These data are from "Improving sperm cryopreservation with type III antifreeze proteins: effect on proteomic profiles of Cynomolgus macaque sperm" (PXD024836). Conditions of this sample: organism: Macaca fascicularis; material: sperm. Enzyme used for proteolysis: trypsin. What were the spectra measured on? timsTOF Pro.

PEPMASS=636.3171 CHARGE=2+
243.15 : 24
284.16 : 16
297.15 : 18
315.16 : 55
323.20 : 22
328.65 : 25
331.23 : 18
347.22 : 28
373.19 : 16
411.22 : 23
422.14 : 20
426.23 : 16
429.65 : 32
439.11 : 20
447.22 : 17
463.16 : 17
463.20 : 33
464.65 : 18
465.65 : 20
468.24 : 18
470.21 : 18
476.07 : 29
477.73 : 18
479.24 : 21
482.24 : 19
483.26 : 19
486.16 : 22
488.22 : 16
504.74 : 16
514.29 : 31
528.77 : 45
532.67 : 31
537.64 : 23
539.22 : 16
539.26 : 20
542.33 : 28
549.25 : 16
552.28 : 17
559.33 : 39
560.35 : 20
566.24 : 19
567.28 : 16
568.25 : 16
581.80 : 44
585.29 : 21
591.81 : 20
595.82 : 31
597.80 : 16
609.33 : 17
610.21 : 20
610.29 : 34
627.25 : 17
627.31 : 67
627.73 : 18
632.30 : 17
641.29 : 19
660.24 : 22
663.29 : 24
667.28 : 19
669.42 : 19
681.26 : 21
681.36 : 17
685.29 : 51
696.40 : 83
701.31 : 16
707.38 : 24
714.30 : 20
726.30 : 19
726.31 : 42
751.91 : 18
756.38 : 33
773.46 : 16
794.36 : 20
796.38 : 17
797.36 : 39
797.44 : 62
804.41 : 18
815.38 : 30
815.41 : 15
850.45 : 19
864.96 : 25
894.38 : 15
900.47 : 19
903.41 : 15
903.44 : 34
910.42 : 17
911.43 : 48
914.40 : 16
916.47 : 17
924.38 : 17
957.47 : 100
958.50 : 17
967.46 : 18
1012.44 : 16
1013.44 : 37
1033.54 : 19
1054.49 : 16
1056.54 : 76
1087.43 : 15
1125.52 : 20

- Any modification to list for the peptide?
  Yes; carbamidomethylation on C4.

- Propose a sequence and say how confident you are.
  - SQVC[Carbamidomethyl]THLDALK: 99%

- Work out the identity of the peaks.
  {"957.47": "y8", "696.40": "y6", "1056.54": "y9", "627.31": "prec-H2O++", "797.44": "y7", "315.16": "b3", "528.77": "y9++", "559.33": "y5", "479.24": "y8++", "1125.52": "b10", "331.23": "y3", "297.15": "b3-H2O", "924.38": "b8-NH3", "1012.44": "b9"}

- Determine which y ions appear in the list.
  y3, y5, y6, y7, y8 and y9.

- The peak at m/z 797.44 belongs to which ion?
  Ion y7 is the peak at m/z 797.44: the last 7 residues (THLDALK), charge 1+.